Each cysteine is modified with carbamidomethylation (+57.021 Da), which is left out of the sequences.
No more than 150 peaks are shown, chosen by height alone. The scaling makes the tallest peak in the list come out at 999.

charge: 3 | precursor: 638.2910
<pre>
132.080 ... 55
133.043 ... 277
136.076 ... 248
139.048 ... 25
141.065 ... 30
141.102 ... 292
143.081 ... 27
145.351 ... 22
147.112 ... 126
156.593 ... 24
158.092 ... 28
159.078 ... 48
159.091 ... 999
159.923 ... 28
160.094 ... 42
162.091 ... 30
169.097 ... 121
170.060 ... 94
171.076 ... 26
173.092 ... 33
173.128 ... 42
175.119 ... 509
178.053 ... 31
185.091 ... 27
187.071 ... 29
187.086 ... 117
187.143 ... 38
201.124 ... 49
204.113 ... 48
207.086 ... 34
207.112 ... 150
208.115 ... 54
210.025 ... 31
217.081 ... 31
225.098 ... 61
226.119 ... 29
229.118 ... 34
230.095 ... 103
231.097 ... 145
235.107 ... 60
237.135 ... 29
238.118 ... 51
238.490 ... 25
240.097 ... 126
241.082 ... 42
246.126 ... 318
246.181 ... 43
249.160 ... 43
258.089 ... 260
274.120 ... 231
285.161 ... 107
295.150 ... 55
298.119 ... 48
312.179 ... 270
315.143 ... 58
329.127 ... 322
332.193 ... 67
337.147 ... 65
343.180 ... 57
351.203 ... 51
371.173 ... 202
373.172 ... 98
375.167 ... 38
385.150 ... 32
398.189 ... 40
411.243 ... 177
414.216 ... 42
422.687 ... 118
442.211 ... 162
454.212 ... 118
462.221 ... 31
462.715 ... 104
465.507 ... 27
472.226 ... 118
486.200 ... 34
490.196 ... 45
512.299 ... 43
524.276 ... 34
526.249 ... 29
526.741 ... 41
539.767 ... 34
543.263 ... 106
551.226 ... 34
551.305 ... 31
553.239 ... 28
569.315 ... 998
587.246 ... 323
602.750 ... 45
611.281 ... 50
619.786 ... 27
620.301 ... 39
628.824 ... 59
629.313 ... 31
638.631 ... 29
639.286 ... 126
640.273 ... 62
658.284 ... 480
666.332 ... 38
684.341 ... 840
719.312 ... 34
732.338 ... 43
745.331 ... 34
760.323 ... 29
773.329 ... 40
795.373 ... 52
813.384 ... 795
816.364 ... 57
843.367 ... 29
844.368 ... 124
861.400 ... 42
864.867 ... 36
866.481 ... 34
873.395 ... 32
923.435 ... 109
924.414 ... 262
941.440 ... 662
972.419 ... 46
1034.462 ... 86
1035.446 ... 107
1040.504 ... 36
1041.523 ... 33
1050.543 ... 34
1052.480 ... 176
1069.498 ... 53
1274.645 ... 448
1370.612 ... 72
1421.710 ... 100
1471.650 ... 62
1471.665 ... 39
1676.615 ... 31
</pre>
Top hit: APCITDWQQEDGTVHR (prob. 95%)
Monoisotopic mass: 1911.8534 Da
Bond coverage: 14 of 15
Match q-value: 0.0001
Marked peaks:
175.119,y1
312.179,y2
156.593,y2++
411.243,y3
512.299,y4
569.315,y5
285.161,y5++
684.341,y6
813.384,y7
941.440,y8
1069.498,y9
1370.612,y11
1471.650,y12
169.097,b2
329.127,b3
442.211,b4
543.263,b5
658.284,b6
844.368,b7
972.419,b8
158.092,y1-NH3
295.150,y2-NH3
551.305,y5-H2O
666.332,y6-H2O
795.373,y7-H2O
398.189,y7-H2O++
923.435,y8-H2O
924.414,y8-NH3
462.221,y8-H2O++
462.715,y8-NH3++
1052.480,y9-NH3
526.249,y9-H2O++
526.741,y9-NH3++
619.786,y10-NH3++
640.273,b6-H2O
141.102,a2
414.216,a4
816.364,a7
141.065,int. GT-H2O
159.078,int. GT
173.128,int. TV-CO
201.124,int. TV
217.081,int. TD
230.095,int. PC-CO
237.135,int. VH
246.126,int. CI-CO
258.089,int. PC
274.120,int. CI
315.143,int. WQ
371.173,int. PCI
373.172,int. DGTV
375.167,int. CIT
490.196,int. CITD
587.246,int. PCITD
773.329,int. PCITDW
133.043,immonium C(cam)
159.091,immonium W
160.094,immonium W iso1

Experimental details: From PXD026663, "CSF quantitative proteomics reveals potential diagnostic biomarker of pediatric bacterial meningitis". Sample: Homo sapiens. The sample: material: cerebrospinal fluid. The peptides come from proteins digested with trypsin. MS instrument: Q Exactive. Fragments with a clear isotope pattern were recalculated as singly charged ions.